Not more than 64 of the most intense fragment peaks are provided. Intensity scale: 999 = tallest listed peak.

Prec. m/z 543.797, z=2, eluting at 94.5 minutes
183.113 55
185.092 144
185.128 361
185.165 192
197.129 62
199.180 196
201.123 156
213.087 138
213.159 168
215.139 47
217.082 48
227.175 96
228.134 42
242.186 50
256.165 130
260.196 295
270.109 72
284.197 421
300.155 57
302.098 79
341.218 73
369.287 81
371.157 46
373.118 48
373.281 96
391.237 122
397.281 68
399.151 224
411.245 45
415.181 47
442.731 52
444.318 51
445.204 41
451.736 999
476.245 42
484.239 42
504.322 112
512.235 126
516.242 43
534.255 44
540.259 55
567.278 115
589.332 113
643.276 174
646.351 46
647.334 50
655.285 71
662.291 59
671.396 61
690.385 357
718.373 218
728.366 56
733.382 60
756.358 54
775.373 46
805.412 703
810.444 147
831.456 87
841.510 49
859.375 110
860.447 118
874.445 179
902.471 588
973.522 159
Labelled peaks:
  260.20 y2 +LK
  391.24 y3 +M
  504.32 y4 +I
  690.39 y6 +GE
  805.41 y7 +D
  902.47 y8 +P
  451.74 y8^2
  185.13 b2 +IA
  242.19 y2-H2O
  442.73 y8-H2O^2
  185.09 int PD-CO
  213.09 int PD
  270.11 int PDG
  300.16 int GEI
  302.10 int DGE
  399.15 int PDGE
  415.18 int DGEI
  512.24 int PDGEI
  643.28 int PDGEIM
Call: IAPDGEIMLK
Probability correct: 99%
Mods: none
Elemental formula: C48H83N11O15S
Bonds covered: 6 of 9
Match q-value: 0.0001
Precursor neutral mass: 1085.579 Da
Apparently also in the isolation window: IAALEIEATR (2+), giving b3 256.17, y4 476.25, y5 589.33, y6 718.37, y7 831.46

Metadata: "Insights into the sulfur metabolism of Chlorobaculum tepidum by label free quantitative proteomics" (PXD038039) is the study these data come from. The specimen is from Chlorobaculum tepidum TLS. Sample conditions: material: whole cell lysate; time: 20 hours post incubation. Proteins were cut into peptides with trypsin. The fragmentation method was HCD.